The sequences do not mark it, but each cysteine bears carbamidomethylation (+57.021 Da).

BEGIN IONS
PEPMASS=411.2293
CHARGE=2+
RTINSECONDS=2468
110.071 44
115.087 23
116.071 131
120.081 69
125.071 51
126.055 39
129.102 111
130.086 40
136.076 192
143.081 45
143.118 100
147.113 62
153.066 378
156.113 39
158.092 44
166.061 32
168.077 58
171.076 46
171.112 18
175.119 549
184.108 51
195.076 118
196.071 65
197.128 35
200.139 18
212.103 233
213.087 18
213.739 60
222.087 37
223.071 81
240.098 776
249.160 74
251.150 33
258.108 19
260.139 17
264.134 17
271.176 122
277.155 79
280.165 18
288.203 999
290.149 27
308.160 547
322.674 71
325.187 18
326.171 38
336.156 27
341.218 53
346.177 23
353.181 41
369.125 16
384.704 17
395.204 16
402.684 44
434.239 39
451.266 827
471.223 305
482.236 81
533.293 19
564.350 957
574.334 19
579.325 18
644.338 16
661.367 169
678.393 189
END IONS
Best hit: AGEIIYR
Est. probability: 35%
Next best: AGEIYIR (confidence 5%)
The order of two neighbouring residues is in doubt.
Neutral mass: 820.444 Da
Peak labels for the leading candidate:
564.350  y_4
451.266  y_3
240.098  b_3-H2O
175.119  y_1
136.076  immonium Y
277.155  internal IY
249.160  internal IY-CO
158.092  y_1-NH3
353.181  b_4-H2O
434.239  y_3-NH3
258.108  b_3

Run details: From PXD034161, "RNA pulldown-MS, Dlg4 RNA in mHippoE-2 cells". Source species: Mus musculus. Conditions of this sample: strain: mHippoE-2; material: hippocampal cell line lysate; extract: RNA pulldown, streptavidin-agarose, biotin elution. Proteins were proteolysed with trypsin. Instrument used: Q Exactive HF.